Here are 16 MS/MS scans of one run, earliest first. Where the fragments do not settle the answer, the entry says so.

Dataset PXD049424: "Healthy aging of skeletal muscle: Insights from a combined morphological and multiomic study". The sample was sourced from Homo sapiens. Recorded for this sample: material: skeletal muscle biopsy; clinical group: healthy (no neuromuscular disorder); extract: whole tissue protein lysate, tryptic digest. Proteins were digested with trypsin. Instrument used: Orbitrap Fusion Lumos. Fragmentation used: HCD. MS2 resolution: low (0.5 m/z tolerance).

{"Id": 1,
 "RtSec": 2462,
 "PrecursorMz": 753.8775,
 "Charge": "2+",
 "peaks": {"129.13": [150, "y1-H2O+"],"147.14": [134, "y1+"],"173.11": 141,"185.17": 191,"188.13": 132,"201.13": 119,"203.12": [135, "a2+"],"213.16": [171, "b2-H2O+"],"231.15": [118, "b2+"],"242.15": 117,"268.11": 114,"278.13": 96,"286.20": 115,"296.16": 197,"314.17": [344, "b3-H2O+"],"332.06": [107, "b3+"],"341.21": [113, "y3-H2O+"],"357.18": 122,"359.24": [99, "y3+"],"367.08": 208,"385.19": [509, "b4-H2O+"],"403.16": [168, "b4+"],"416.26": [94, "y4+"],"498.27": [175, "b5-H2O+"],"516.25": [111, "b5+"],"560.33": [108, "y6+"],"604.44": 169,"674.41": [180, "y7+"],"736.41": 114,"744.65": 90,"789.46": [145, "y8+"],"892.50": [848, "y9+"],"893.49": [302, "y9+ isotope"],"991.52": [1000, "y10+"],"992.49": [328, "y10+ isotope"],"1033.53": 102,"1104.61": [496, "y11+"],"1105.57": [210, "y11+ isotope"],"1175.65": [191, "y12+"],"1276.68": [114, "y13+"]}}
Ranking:
1) ETTALVCDNGSGLVK, probability 90%

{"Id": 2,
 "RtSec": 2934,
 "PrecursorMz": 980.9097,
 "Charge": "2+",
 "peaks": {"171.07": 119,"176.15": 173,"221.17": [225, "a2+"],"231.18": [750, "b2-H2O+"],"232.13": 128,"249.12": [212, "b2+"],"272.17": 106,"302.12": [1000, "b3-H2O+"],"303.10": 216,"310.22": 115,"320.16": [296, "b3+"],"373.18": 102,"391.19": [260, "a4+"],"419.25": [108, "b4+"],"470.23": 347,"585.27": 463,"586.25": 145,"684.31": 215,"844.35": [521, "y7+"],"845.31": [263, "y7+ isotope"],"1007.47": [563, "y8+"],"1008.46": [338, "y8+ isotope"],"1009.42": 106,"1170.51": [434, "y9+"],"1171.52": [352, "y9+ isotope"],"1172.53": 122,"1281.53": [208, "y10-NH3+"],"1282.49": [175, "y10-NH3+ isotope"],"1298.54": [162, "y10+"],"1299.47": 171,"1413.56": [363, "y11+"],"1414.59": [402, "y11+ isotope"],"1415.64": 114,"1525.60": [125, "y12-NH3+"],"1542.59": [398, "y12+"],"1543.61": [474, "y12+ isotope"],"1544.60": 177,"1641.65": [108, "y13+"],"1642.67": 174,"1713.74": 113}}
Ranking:
1) FTAVEDQYYCVDCYKN, probability 90%

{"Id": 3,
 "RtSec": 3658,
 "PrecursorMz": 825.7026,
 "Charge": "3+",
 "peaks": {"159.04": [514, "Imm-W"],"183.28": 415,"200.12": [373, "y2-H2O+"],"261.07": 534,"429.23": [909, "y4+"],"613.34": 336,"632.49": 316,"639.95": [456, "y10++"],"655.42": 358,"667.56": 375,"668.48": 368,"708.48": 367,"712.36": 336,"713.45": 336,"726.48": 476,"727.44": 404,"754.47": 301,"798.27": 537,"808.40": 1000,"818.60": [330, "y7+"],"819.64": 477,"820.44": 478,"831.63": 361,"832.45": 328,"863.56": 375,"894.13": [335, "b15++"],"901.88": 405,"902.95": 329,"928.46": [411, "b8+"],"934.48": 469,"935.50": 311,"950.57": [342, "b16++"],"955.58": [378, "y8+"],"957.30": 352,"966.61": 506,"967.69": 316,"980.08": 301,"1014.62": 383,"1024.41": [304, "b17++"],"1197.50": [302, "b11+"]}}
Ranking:
1) EWGYASHN[-17.0265]GPDHWHELFPNAK, probability 60%
2) something unlisted, probability 40%

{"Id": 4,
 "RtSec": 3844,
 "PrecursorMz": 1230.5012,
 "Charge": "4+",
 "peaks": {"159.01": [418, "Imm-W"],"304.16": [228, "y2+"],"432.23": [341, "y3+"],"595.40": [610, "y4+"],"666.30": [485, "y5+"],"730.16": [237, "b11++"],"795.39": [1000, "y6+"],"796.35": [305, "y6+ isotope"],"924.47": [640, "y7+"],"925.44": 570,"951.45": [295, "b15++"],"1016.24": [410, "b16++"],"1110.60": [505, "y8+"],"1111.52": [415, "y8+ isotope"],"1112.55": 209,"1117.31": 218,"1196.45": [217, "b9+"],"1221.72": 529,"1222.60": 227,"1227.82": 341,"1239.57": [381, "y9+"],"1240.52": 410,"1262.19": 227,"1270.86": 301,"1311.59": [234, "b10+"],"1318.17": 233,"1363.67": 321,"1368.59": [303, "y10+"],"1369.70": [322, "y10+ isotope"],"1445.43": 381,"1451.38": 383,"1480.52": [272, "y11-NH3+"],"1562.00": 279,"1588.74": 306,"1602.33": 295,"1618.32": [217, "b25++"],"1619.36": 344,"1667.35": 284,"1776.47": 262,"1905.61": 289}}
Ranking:
1) KEVHEEWEEDFEEGQEYYEREEGYDEGEEEWEEAYQER as its M+1 isotope, probability 45%
2) KEVHEEWEEDFEEGQEYYER[+0.9840]EEGYDEGEEEWEEAYQER, probability 35%
3) something unlisted, probability 20%

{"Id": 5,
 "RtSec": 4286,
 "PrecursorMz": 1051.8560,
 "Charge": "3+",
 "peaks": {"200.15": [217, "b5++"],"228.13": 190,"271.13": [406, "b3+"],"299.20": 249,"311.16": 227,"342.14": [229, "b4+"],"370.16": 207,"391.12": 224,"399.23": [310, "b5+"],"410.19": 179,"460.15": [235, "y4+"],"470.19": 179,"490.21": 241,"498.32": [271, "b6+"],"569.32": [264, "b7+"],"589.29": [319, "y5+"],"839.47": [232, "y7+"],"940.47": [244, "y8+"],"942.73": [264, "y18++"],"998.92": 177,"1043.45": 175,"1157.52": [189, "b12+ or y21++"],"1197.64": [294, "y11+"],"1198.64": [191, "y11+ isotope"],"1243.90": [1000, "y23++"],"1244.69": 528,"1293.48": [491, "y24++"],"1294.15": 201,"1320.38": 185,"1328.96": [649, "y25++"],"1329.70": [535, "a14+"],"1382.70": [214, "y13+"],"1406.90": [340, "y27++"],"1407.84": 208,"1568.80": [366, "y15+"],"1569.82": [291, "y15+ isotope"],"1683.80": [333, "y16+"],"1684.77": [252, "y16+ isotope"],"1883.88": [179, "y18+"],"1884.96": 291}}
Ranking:
1) AAQAGVAVGDW[+31.9898]VLSIDGENAGSLTHIEAQNK, probability 85%
2) something unlisted, probability 15%

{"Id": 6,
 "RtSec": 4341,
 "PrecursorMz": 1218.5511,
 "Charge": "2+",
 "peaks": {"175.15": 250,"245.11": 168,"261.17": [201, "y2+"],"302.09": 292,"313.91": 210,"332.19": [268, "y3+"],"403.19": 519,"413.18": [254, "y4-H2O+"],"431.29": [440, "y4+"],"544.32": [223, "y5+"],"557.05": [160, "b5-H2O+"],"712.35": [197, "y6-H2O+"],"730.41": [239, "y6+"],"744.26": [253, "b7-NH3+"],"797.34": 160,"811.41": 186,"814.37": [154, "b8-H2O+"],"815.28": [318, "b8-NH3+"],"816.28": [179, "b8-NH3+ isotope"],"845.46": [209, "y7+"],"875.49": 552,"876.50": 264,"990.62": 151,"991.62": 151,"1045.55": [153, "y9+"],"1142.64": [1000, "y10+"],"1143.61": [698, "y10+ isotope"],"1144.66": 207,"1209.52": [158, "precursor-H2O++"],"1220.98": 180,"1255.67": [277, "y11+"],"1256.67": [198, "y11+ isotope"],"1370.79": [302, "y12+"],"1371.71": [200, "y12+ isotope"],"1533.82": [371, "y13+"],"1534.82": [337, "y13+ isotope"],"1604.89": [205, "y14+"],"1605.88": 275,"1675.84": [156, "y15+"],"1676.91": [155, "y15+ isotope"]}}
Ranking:
1) QSDEN[+0.9840]GEAAYDLPAEDWIVANK, probability 85%
2) QSDENGEAAYDLPAEDWIVANK as its M+1 isotope, probability 10%

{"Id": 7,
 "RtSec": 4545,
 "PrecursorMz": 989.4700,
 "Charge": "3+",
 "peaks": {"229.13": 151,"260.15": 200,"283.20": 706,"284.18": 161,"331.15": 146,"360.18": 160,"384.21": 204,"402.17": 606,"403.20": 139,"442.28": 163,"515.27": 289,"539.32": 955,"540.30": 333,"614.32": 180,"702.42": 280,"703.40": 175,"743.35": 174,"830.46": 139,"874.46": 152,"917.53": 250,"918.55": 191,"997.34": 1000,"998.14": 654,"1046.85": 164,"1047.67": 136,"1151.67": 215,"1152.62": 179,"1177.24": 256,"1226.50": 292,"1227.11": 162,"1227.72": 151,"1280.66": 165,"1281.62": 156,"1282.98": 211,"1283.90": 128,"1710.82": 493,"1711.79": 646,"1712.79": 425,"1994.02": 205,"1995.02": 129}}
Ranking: none found

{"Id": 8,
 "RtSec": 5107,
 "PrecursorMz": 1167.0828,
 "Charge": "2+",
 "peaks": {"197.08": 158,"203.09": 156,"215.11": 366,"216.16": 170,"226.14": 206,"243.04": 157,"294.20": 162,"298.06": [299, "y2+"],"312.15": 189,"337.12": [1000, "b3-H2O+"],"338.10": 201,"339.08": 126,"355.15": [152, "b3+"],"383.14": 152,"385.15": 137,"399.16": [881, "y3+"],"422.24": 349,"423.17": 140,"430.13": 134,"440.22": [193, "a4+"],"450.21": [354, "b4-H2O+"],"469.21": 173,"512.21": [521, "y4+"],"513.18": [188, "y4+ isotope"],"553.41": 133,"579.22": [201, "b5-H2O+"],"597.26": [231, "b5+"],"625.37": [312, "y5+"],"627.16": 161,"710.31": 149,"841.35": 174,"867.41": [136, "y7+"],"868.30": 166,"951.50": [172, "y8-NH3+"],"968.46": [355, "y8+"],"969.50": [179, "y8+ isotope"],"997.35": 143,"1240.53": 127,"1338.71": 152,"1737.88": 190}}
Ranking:
1) EPQIEPTADLTGITNQLITC[+47.9847]K, probability 40%
2) something unlisted, probability 60%

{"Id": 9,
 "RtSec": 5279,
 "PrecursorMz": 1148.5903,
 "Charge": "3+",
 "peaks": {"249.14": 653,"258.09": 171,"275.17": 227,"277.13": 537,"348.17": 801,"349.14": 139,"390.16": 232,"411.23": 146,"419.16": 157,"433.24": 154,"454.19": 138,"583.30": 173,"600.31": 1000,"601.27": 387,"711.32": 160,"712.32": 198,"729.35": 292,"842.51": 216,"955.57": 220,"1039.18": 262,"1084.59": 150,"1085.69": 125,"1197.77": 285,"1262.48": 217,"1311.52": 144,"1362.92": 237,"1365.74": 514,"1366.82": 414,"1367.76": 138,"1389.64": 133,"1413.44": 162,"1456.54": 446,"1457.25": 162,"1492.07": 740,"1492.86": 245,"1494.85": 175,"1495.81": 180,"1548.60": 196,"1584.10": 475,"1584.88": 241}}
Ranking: no peptide assigned

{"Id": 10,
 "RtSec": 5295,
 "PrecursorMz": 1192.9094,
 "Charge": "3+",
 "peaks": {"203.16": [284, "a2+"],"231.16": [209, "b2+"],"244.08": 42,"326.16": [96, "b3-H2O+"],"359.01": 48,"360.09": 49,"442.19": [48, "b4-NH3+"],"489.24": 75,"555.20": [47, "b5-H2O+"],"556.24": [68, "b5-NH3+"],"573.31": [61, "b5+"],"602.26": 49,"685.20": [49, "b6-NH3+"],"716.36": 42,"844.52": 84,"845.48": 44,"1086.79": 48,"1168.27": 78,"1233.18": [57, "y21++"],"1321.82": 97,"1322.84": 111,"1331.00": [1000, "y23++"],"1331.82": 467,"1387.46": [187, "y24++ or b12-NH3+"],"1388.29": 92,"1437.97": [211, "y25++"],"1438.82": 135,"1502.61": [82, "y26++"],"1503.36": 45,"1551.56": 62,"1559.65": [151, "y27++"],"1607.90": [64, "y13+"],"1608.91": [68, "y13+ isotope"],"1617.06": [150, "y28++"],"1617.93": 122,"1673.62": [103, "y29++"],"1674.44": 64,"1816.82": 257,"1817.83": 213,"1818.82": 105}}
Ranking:
1) VMIDNETLPVEYLGGKPLCM[+15.9949]N[-17.0265]QYYQILSSCR, probability 15%
2) VMIDNETLPVEYLGGKPLCM[+15.9949]NQYYQ[-17.0265]ILSSCR, probability 10%
3) VMIDNETLPVEYLGGKPLCM[+15.9949]NQ[-17.0265]YYQILSSCR, probability 10%
4) something unlisted, probability 65%

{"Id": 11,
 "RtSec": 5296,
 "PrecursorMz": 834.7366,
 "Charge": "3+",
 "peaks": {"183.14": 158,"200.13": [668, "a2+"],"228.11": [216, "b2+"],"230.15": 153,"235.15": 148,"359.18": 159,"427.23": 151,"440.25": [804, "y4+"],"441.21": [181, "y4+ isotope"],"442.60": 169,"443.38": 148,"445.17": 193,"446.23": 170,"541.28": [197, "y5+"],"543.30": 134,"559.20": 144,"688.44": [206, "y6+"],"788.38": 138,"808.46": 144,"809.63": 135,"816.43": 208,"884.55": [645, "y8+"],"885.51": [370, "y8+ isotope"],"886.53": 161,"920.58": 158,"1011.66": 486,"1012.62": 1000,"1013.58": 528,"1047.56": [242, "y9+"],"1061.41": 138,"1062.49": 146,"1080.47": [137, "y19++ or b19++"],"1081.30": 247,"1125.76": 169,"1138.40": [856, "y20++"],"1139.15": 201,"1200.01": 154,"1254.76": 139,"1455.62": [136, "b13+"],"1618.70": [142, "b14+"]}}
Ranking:
1) NIDGEAWVANESFYPVFTPPVK, carrying a sodium ion in place of a proton (+21.982 Da) at an undetermined site, probability 40%
2) something unlisted, probability 60%

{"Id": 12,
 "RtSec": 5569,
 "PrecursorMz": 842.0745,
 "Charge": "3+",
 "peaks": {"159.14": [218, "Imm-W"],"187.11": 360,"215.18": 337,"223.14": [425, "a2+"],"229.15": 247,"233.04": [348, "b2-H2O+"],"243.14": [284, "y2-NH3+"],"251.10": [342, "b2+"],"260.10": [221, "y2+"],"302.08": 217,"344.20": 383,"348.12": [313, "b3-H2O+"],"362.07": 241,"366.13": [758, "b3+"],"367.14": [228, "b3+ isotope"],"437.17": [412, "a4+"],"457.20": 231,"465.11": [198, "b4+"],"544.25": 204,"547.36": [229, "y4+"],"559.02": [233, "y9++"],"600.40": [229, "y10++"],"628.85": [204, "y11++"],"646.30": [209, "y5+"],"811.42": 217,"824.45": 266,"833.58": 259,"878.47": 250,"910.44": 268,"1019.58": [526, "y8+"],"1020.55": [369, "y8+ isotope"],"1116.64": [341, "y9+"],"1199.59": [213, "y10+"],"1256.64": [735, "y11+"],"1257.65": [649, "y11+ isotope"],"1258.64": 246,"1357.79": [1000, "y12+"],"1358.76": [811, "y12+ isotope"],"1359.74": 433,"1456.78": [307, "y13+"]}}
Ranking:
1) YSDVELECEVTGT[-18.0106]PPFEVTWLK, probability 40%
2) something unlisted, probability 60%

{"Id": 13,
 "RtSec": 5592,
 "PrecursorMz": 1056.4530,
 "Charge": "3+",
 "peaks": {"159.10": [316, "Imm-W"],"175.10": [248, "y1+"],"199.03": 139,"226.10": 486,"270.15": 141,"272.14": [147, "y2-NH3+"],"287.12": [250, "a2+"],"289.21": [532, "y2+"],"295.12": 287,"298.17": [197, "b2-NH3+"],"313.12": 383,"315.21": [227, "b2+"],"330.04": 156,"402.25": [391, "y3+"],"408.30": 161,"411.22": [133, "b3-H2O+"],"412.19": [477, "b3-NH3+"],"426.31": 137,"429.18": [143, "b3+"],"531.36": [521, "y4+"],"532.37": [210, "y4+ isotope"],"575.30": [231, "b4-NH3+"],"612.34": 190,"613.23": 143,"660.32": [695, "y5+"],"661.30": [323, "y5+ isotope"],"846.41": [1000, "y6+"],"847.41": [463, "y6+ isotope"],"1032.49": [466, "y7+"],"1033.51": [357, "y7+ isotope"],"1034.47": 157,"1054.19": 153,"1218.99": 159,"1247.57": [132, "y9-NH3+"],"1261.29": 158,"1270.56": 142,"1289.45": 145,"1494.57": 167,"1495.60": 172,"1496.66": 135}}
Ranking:
1) QWNYACM[+15.9949]PTPQ[-17.0265]SLGEPTECWWEEINR, probability 25%
2) something unlisted, probability 75%

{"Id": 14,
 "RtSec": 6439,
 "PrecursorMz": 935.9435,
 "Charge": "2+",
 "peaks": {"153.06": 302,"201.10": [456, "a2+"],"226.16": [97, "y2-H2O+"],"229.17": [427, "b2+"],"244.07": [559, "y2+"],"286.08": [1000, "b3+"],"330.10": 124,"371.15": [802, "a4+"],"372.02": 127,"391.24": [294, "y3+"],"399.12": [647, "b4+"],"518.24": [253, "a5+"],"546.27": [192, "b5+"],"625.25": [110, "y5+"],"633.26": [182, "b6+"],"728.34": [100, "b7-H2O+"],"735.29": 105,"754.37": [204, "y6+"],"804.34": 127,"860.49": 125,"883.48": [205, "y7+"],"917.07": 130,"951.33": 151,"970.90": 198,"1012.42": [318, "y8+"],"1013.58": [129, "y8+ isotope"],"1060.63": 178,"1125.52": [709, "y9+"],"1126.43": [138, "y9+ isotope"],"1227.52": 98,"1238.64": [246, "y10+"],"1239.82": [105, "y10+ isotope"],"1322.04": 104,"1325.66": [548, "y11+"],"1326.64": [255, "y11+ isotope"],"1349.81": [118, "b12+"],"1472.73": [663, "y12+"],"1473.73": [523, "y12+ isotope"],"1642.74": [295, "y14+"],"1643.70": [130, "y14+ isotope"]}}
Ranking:
1) PMGIFSILEEECMFPK, probability 90%

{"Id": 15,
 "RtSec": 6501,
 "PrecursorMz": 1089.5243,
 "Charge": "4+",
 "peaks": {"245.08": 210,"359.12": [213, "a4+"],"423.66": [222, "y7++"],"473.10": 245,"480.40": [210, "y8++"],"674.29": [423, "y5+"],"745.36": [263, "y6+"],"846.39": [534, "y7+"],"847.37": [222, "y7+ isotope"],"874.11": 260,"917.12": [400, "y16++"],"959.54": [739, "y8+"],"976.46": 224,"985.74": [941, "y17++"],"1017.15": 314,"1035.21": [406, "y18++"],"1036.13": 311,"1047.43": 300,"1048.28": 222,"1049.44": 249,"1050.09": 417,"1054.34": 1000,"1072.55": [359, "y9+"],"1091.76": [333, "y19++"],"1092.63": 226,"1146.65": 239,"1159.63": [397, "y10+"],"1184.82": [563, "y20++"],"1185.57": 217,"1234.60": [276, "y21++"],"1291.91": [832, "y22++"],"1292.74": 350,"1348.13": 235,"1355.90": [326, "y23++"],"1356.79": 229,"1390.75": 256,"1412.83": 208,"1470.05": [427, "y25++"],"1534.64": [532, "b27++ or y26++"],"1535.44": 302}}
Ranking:
1) AAPFNNW[+31.9898]LDGAVEDLQDVWLVHSVEETQSLLTAHDQFK, probability 30%
2) something unlisted, probability 70%

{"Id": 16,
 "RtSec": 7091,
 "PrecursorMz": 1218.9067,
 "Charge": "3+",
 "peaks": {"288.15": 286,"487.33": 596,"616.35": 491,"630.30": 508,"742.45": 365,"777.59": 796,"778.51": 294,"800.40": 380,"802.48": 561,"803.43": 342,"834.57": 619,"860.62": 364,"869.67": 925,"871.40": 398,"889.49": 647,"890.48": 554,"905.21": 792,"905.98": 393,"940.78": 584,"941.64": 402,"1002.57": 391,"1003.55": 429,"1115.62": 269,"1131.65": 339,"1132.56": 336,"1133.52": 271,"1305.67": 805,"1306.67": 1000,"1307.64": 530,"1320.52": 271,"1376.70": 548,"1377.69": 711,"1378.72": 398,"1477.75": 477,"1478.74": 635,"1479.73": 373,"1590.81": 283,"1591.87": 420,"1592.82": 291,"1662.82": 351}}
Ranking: unassigned